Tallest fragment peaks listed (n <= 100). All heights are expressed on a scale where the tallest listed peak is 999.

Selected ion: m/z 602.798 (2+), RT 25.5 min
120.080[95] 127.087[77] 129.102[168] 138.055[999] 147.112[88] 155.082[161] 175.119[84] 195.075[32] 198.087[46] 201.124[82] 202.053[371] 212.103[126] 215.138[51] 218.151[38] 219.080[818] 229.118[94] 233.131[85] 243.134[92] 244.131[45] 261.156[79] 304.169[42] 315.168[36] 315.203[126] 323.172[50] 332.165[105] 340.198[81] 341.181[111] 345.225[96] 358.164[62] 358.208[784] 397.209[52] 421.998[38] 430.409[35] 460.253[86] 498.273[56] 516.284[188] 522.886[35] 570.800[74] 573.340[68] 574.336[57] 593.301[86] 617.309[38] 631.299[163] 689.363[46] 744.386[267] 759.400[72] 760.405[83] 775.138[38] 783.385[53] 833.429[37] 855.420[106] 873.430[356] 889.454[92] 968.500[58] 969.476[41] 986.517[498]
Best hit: AM[+15.9949]IELDGTPNK (0.99)
Molecular formula: C50H85N13O19S; Monoisotopic mass: 1203.5805 Da; Bond coverage: 8 of 10; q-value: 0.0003; Observed mass: 1203.581 Da; Residues whose order the peaks leave open: A1-M2, G7-T8
Peak identities:
| m/z | ion |
|---|---|
| 129.102 | y1-H2O |
| 147.112 | y1 |
| 155.082 | b2-CH4SO |
| 201.124 | internal-LD-CO |
| 212.103 | internal-PN |
| 215.138 | internal-IE-CO |
| 219.080 | b2 |
| 229.118 | internal-LD |
| 243.134 | internal-IE |
| 244.131 | y2-NH3 |
| 261.156 | y2 |
| 304.169 | a3 |
| 332.165 | b3 |
| 340.198 | y3-H2O |
| 341.181 | y3-NH3 |
| 358.208 | y3 |
| 397.209 | b4-CH4SO |
| 498.273 | y5-H2O |
| 516.284 | y5 |
| 570.800 | precursor-CH4SO(2+) |
| 631.299 | y6 |
| 744.386 | y7 |
| 783.385 | b8-CH4SO |
| 855.420 | y8-H2O |
| 873.430 | y8 |
| 968.500 | y9-H2O |
| 969.476 | y9-NH3 |
| 986.517 | y9 |

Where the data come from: The protease used was trypsin. MS/MS on Q Exactive HF, fragmentation by HCD.